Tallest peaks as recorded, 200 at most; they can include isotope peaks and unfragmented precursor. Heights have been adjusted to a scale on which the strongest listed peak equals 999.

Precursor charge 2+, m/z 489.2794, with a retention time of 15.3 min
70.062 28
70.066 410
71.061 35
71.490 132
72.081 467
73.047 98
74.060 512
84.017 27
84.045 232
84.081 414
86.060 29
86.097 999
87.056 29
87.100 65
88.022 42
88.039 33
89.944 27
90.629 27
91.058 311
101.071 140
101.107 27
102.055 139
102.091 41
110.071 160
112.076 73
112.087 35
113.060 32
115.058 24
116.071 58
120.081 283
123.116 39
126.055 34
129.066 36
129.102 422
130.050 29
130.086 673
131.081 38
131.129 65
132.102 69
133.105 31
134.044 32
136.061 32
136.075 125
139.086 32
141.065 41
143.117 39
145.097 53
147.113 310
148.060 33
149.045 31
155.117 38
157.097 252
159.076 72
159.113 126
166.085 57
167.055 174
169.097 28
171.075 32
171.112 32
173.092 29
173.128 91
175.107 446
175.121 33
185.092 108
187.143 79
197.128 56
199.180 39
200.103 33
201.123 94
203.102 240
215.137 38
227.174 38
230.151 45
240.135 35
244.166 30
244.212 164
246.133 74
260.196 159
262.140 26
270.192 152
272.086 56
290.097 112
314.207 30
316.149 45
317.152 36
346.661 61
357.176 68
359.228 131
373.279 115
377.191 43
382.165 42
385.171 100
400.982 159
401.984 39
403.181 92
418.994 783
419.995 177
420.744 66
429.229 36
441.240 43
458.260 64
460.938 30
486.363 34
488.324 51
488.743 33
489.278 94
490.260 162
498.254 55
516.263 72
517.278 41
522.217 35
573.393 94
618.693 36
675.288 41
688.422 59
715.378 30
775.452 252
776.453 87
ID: TTSDSILLK
Confidence: 0.99
Modified residues: none
Formula: C42H76N10O16
Monoisotopic mass: 976.5441 Da
Precursor mass error: +0.2 ppm
Matched intensity: 41%
Bonds covered: 7 of 8
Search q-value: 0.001
From protein: Target of Nesh-SH3 (ABI3BP, Q7Z7G0)
Precursor neutral mass: 976.544 Da
Peak identities: 147.113 y1, 260.196 y2, 373.279 y3, 486.363 y4, 573.393 y5, 688.422 y6, 775.452 y7, 203.102 b2, 129.102 y1-H2O, 130.086 y1-NH3, 185.092 b2-H2O, 74.060 a1, 175.107 a2, 262.140 a3, 489.278 precursor 2+, 272.086 internal SDS-H2O, 290.097 internal SDS, 314.207 internal SIL, 316.149 internal DSI, 403.181 internal SDSI, 84.081 K-NH3 immonium, 86.097 L/I immonium, 88.039 D immonium, 101.107 K immonium, 87.100 L/I immonium isotope, 776.453 y7 isotope

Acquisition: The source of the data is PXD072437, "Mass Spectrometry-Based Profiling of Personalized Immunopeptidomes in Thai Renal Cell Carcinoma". Sample origin: Homo sapiens. Conditions of this sample: material: kidney tumour tissue; clinical group: renal cell carcinoma; extract: HLA class I immunopeptides (W6/32 immunoprecipitation); fraction: 2. Peptides analyzed as is, no protease digest. Which instrument? Q Exactive HF.